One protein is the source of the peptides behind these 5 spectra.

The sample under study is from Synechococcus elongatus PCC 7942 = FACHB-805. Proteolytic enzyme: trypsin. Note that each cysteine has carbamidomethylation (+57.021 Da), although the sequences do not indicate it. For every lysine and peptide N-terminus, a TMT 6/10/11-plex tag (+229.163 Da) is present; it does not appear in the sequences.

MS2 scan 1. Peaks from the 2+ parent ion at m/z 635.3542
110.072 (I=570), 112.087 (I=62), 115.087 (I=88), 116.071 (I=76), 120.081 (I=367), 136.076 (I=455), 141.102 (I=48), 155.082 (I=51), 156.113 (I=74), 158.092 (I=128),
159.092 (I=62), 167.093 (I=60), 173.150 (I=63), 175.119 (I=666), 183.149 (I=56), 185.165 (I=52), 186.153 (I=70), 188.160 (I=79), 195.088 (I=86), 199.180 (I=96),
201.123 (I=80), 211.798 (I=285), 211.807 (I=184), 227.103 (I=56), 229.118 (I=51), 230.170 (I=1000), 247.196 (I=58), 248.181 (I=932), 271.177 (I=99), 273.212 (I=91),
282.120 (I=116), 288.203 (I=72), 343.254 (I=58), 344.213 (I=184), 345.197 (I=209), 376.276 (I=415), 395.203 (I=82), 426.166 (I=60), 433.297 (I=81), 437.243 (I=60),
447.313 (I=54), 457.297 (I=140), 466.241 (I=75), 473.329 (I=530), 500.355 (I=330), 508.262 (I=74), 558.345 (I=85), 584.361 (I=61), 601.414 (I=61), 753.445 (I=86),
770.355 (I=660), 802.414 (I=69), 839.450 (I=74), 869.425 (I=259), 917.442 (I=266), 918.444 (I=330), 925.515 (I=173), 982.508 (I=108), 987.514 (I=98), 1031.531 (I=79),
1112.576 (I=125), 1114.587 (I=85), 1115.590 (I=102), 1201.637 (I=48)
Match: DYFDVLIR, probability 0.99
Peak assignments:
110.072 (I=570) n/a, 112.087 (I=62) imm. R-NH3, 115.087 (I=88) n/a, 116.071 (I=76) n/a, 120.081 (I=367) imm. F, 136.076 (I=455) imm. Y, 141.102 (I=48) n/a, 155.082 (I=51) n/a, 156.113 (I=74) n/a, 158.092 (I=128) y1-NH3,
159.092 (I=62) n/a, 167.093 (I=60) n/a, 173.150 (I=63) n/a, 175.119 (I=666) y1, 183.149 (I=56) n/a, 185.165 (I=52) n/a, 186.153 (I=70) n/a, 188.160 (I=79) n/a, 195.088 (I=86) n/a, 199.180 (I=96) n/a,
201.123 (I=80) n/a, 211.798 (I=285) n/a, 211.807 (I=184) n/a, 227.103 (I=56) n/a, 229.118 (I=51) n/a, 230.170 (I=1000) tag ion, 247.196 (I=58) n/a, 248.181 (I=932) n/a, 271.177 (I=99) y2-NH3, 273.212 (I=91) n/a,
282.120 (I=116) n/a, 288.203 (I=72) y2, 343.254 (I=58) n/a, 344.213 (I=184) n/a, 345.197 (I=209) b1, 376.276 (I=415) n/a, 395.203 (I=82) n/a, 426.166 (I=60) int YFD, 433.297 (I=81) n/a, 437.243 (I=60) n/a,
447.313 (I=54) n/a, 457.297 (I=140) n/a, 466.241 (I=75) n/a, 473.329 (I=530) n/a, 500.355 (I=330) y4, 508.262 (I=74) b2, 558.345 (I=85) n/a, 584.361 (I=61) n/a, 601.414 (I=61) n/a, 753.445 (I=86) n/a,
770.355 (I=660) b4, 802.414 (I=69) n/a, 839.450 (I=74) n/a, 869.425 (I=259) b5, 917.442 (I=266) n/a, 918.444 (I=330) n/a, 925.515 (I=173) y7, 982.508 (I=108) b6, 987.514 (I=98) n/a, 1031.531 (I=79) n/a,
1112.576 (I=125) n/a, 1114.587 (I=85) n/a, 1115.590 (I=102) n/a, 1201.637 (I=48) n/a

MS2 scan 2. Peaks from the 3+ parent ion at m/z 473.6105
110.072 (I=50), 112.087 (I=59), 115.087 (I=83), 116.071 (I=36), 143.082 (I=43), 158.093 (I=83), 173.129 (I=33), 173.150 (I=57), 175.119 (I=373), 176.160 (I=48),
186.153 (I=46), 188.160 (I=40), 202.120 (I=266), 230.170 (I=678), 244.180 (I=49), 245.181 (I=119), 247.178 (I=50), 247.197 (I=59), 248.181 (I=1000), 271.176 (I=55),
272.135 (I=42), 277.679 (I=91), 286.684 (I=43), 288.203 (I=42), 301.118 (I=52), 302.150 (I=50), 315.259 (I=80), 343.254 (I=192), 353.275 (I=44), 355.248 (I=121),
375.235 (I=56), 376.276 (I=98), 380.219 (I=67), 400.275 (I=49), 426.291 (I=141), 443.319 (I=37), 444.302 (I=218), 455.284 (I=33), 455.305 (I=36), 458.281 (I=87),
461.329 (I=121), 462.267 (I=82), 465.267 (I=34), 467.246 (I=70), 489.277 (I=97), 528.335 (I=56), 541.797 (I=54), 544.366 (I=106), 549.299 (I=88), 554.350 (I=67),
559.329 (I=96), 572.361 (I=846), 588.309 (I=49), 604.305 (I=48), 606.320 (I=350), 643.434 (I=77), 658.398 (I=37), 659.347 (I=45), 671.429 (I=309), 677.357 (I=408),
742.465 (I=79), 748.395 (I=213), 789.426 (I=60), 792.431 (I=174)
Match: LTQVAAGSSSIR, probability 0.99
Peak assignments:
110.072 (I=50) n/a, 112.087 (I=59) imm. R-NH3, 115.087 (I=83) int AA-CO, 116.071 (I=36) n/a, 143.082 (I=43) int AA, 158.093 (I=83) y1-NH3, 173.129 (I=33) n/a, 173.150 (I=57) n/a, 175.119 (I=373) y1, 176.160 (I=48) n/a,
186.153 (I=46) n/a, 188.160 (I=40) n/a, 202.120 (I=266) n/a, 230.170 (I=678) tag ion, 244.180 (I=49) n/a, 245.181 (I=119) n/a, 247.178 (I=50) n/a, 247.197 (I=59) n/a, 248.181 (I=1000) n/a, 271.176 (I=55) y2-NH3,
272.135 (I=42) n/a, 277.679 (I=91) n/a, 286.684 (I=43) n/a, 288.203 (I=42) y2, 301.118 (I=52) n/a, 302.150 (I=50) n/a, 315.259 (I=80) a1, 343.254 (I=192) b1, 353.275 (I=44) n/a, 355.248 (I=121) n/a,
375.235 (I=56) y3, 376.276 (I=98) n/a, 380.219 (I=67) n/a, 400.275 (I=49) n/a, 426.291 (I=141) b2-H2O, 443.319 (I=37) n/a, 444.302 (I=218) b2, 455.284 (I=33) n/a, 455.305 (I=36) n/a, 458.281 (I=87) n/a,
461.329 (I=121) n/a, 462.267 (I=82) y4, 465.267 (I=34) n/a, 467.246 (I=70) n/a, 489.277 (I=97) n/a, 528.335 (I=56) n/a, 541.797 (I=54) n/a, 544.366 (I=106) a3, 549.299 (I=88) y5, 554.350 (I=67) b3-H2O,
559.329 (I=96) n/a, 572.361 (I=846) b3, 588.309 (I=49) y6-H2O, 604.305 (I=48) n/a, 606.320 (I=350) y6, 643.434 (I=77) a4, 658.398 (I=37) n/a, 659.347 (I=45) y7-H2O, 671.429 (I=309) b4, 677.357 (I=408) y7,
742.465 (I=79) b5, 748.395 (I=213) y8, 789.426 (I=60) n/a, 792.431 (I=174) n/a

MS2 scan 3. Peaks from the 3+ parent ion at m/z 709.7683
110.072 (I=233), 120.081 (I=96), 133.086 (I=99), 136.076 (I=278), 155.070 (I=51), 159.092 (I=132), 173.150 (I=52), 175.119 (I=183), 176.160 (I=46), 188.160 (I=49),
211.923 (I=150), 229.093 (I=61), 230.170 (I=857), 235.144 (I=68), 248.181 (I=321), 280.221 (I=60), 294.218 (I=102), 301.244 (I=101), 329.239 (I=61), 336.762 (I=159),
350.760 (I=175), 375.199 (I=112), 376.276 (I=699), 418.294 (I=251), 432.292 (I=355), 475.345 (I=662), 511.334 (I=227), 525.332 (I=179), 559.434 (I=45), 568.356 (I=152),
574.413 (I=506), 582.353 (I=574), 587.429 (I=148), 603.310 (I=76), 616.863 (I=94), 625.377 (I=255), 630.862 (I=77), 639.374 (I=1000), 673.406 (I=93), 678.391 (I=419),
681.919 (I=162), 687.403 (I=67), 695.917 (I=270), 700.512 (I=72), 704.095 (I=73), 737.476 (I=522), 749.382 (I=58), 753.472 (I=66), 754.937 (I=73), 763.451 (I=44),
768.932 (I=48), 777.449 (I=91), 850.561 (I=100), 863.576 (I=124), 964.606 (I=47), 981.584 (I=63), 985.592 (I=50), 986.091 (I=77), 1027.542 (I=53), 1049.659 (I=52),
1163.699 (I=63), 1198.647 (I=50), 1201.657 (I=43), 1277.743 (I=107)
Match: KLYWNNLYVVK, probability 0.99
Peak assignments:
110.072 (I=233) n/a, 120.081 (I=96) n/a, 133.086 (I=99) n/a, 136.076 (I=278) imm. Y, 155.070 (I=51) n/a, 159.092 (I=132) imm. W, 173.150 (I=52) n/a, 175.119 (I=183) n/a, 176.160 (I=46) n/a, 188.160 (I=49) n/a,
211.923 (I=150) n/a, 229.093 (I=61) int NN, 230.170 (I=857) tag ion, 235.144 (I=68) n/a, 248.181 (I=321) n/a, 280.221 (I=60) n/a, 294.218 (I=102) b1 2+, 301.244 (I=101) n/a, 329.239 (I=61) n/a, 336.762 (I=159) n/a,
350.760 (I=175) b2 2+, 375.199 (I=112) n/a, 376.276 (I=699) y1, 418.294 (I=251) n/a, 432.292 (I=355) b3 2+, 475.345 (I=662) y2, 511.334 (I=227) n/a, 525.332 (I=179) b4 2+, 559.434 (I=45) a1, 568.356 (I=152) n/a,
574.413 (I=506) y3, 582.353 (I=574) b5 2+, 587.429 (I=148) b1, 603.310 (I=76) n/a, 616.863 (I=94) n/a, 625.377 (I=255) n/a, 630.862 (I=77) b6-NH3 2+, 639.374 (I=1000) b6 2+, 673.406 (I=93) n/a, 678.391 (I=419) n/a,
681.919 (I=162) n/a, 687.403 (I=67) b7-NH3 2+, 695.917 (I=270) b7 2+, 700.512 (I=72) b2, 704.095 (I=73) prec-NH3 3+, 737.476 (I=522) y4, 749.382 (I=58) n/a, 753.472 (I=66) n/a, 754.937 (I=73) n/a, 763.451 (I=44) n/a,
768.932 (I=48) b8-NH3 2+, 777.449 (I=91) b8 2+, 850.561 (I=100) y5, 863.576 (I=124) b3, 964.606 (I=47) y6, 981.584 (I=63) n/a, 985.592 (I=50) n/a, 986.091 (I=77) n/a, 1027.542 (I=53) n/a, 1049.659 (I=52) b4,
1163.699 (I=63) b5, 1198.647 (I=50) n/a, 1201.657 (I=43) n/a, 1277.743 (I=107) b6

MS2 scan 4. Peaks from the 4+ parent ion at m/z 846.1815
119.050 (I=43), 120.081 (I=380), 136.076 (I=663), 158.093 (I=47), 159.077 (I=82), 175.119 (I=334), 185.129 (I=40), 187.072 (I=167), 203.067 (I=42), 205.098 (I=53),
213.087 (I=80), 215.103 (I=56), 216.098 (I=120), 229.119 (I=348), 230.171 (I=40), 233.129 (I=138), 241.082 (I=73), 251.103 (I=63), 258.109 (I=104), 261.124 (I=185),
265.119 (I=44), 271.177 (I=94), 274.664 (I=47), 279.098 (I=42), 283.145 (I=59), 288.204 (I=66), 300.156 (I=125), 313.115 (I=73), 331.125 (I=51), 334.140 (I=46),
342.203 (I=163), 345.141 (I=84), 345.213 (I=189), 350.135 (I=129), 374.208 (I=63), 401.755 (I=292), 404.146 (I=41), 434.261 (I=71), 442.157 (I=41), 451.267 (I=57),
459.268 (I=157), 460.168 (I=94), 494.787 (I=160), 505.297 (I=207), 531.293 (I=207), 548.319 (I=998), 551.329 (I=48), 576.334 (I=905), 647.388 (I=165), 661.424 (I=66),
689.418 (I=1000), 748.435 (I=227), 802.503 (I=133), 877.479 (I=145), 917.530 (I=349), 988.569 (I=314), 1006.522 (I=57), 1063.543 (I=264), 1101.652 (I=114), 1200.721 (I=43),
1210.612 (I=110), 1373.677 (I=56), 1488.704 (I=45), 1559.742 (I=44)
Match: GFAALIDALVDSQEYADYFGEETVPYLR, probability 0.90
Peak assignments:
119.050 (I=43) n/a, 120.081 (I=380) imm. F, 136.076 (I=663) imm. Y, 158.093 (I=47) y1-NH3, 159.077 (I=82) int DA-CO, 175.119 (I=334) y1, 185.129 (I=40) int AL, 187.072 (I=167) int DA, 203.067 (I=42) int DS, 205.098 (I=53) int FG,
213.087 (I=80) n/a, 215.103 (I=56) int VD, 216.098 (I=120) int SQ, 229.119 (I=348) int ID, 230.171 (I=40) tag ion, 233.129 (I=138) int PY-CO, 241.082 (I=73) n/a, 251.103 (I=63) int DY-CO, 258.109 (I=104) int QE, 261.124 (I=185) int PY,
265.119 (I=44) n/a, 271.177 (I=94) y2-NH3, 274.664 (I=47) y4 2+, 279.098 (I=42) int DY, 283.145 (I=59) n/a, 288.204 (I=66) y2, 300.156 (I=125) int IDA, 313.115 (I=73) int DSQ-H2O, 331.125 (I=51) int DSQ, 334.140 (I=46) int FGE,
342.203 (I=163) int LID, 345.141 (I=84) int SQE, 345.213 (I=189) n/a, 350.135 (I=129) int YAD, 374.208 (I=63) int PYL, 401.755 (I=292) n/a, 404.146 (I=41) n/a, 434.261 (I=71) b2, 442.157 (I=41) n/a, 451.267 (I=57) y3,
459.268 (I=157) n/a, 460.168 (I=94) int DSQE, 494.787 (I=160) n/a, 505.297 (I=207) b3, 531.293 (I=207) y4-NH3, 548.319 (I=998) y4, 551.329 (I=48) n/a, 576.334 (I=905) b4, 647.388 (I=165) y5, 661.424 (I=66) a5,
689.418 (I=1000) b5, 748.435 (I=227) y6, 802.503 (I=133) b6, 877.479 (I=145) y7, 917.530 (I=349) b7, 988.569 (I=314) b8, 1006.522 (I=57) y8, 1063.543 (I=264) y9, 1101.652 (I=114) b9, 1200.721 (I=43) b10,
1210.612 (I=110) y10, 1373.677 (I=56) y11, 1488.704 (I=45) y12, 1559.742 (I=44) y13

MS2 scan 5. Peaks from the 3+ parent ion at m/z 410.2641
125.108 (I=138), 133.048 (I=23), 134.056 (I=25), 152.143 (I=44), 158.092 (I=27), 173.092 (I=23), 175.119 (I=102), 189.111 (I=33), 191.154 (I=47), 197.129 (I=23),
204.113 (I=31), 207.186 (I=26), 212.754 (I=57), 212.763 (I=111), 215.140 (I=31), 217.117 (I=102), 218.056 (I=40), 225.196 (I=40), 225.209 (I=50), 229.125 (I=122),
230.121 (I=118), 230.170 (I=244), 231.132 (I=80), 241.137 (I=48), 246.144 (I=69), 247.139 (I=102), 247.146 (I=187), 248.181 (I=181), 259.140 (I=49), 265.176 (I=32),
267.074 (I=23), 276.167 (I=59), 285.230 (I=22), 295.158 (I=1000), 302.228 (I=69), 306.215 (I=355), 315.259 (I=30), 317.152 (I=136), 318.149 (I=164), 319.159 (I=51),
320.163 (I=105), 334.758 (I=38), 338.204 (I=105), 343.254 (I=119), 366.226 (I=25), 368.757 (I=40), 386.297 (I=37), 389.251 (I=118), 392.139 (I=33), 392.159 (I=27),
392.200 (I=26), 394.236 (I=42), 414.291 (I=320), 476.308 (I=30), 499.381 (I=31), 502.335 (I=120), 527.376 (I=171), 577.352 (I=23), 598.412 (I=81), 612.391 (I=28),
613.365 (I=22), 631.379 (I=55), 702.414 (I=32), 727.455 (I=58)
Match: LAIAEIITR, probability 0.99
Peak assignments:
125.108 (I=138) n/a, 133.048 (I=23) n/a, 134.056 (I=25) n/a, 152.143 (I=44) n/a, 158.092 (I=27) y1-NH3, 173.092 (I=23) n/a, 175.119 (I=102) y1, 189.111 (I=33) n/a, 191.154 (I=47) n/a, 197.129 (I=23) n/a,
204.113 (I=31) n/a, 207.186 (I=26) n/a, 212.754 (I=57) n/a, 212.763 (I=111) n/a, 215.140 (I=31) n/a, 217.117 (I=102) n/a, 218.056 (I=40) n/a, 225.196 (I=40) n/a, 225.209 (I=50) n/a, 229.125 (I=122) n/a,
230.121 (I=118) n/a, 230.170 (I=244) tag ion, 231.132 (I=80) n/a, 241.137 (I=48) n/a, 246.144 (I=69) n/a, 247.139 (I=102) n/a, 247.146 (I=187) n/a, 248.181 (I=181) n/a, 259.140 (I=49) y2-NH3, 265.176 (I=32) n/a,
267.074 (I=23) n/a, 276.167 (I=59) y2, 285.230 (I=22) n/a, 295.158 (I=1000) n/a, 302.228 (I=69) n/a, 306.215 (I=355) n/a, 315.259 (I=30) a1, 317.152 (I=136) n/a, 318.149 (I=164) n/a, 319.159 (I=51) n/a,
320.163 (I=105) n/a, 334.758 (I=38) n/a, 338.204 (I=105) n/a, 343.254 (I=119) b1, 366.226 (I=25) n/a, 368.757 (I=40) n/a, 386.297 (I=37) a2, 389.251 (I=118) y3, 392.139 (I=33) n/a, 392.159 (I=27) n/a,
392.200 (I=26) n/a, 394.236 (I=42) n/a, 414.291 (I=320) b2, 476.308 (I=30) n/a, 499.381 (I=31) a3, 502.335 (I=120) y4, 527.376 (I=171) b3, 577.352 (I=23) n/a, 598.412 (I=81) b4, 612.391 (I=28) n/a,
613.365 (I=22) y5-H2O, 631.379 (I=55) y5, 702.414 (I=32) y6, 727.455 (I=58) b5

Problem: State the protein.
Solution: Phycobiliprotein ApcE (apcE, P28035, Synechococcus sp.).

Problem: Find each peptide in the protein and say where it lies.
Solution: LAIAEIITR (54-62), DYFDVLIR (228-235), GFAALIDALVDSQEYADYFGEETVPYLR (378-405), LTQVAAGSSSIR (518-529), KLYWNNLYVVK (596-606).

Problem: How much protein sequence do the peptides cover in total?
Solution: Covered: 68 of 705 residues = 10%.